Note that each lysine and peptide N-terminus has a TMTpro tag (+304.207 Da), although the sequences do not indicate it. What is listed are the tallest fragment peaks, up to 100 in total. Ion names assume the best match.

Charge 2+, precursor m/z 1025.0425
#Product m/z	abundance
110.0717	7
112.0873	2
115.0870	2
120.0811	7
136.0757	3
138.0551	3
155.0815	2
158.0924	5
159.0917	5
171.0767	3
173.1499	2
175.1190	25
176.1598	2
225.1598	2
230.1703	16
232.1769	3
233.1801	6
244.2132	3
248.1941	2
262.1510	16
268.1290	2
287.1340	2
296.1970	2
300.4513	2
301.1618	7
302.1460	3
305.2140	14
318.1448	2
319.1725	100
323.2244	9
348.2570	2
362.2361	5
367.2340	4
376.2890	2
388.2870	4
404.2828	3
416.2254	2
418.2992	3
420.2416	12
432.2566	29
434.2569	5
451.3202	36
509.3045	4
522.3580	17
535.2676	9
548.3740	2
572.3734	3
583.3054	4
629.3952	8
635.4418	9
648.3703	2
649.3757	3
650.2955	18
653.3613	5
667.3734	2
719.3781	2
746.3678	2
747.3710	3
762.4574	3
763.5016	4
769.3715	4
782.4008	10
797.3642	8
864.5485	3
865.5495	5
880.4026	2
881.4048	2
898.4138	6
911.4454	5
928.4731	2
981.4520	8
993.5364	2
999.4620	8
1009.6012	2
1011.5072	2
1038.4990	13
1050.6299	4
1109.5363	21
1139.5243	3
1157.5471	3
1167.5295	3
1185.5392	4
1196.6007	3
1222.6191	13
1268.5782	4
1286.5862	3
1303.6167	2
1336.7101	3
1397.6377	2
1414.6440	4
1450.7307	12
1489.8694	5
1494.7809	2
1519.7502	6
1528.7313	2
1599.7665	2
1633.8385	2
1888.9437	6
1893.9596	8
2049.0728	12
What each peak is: y1 451.3202, y2 522.3580, y3 635.4418, y4 763.5016, y5 864.5485, y6 1050.6299, b1 420.2416, b2 535.2676, b3 650.2955, b4 797.3642, b5 898.4138, b6 999.4620, b7 1185.5392, b8 1286.5862, b9 1414.6440, b5-18 880.4026, b6-18 981.4520, b7-18 1167.5295, b8-18 1268.5782, a4 769.3715, a7 1157.5471, precursor 2049.0728, Imm-F 120.0811, Imm-W 159.0917, tag ion 305.2140, b5-18 isotope 881.4048
Putative peptide: DDDFTTWTQLAK (very high, 99%)
Mods: only the fixed ones; Chemical formula: C80[13C]14H143N17[15N]4O29; Monoisotopic mass: 2048.0712 Da; Share of listed intensity explained: 31%; From protein: Protein O-linked-mannose beta-1,2-N-acetylglucosaminyltransferase 1 (POMGNT1, Q8WZA1); Location: 584-595; Organism: Homo sapiens; Measured neutral mass: 2048.070 Da; Order not shown by the fragments: none

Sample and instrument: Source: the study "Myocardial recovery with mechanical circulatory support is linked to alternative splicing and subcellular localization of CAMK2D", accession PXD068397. Sampled organism(s): Homo sapiens. Peptides were produced with trypsin as the protease. Acquisition was done on Q Exactive HF-X. These are deconvoluted peaks, so an ion of higher charge, the precursor included, can appear at its 1+ m/z.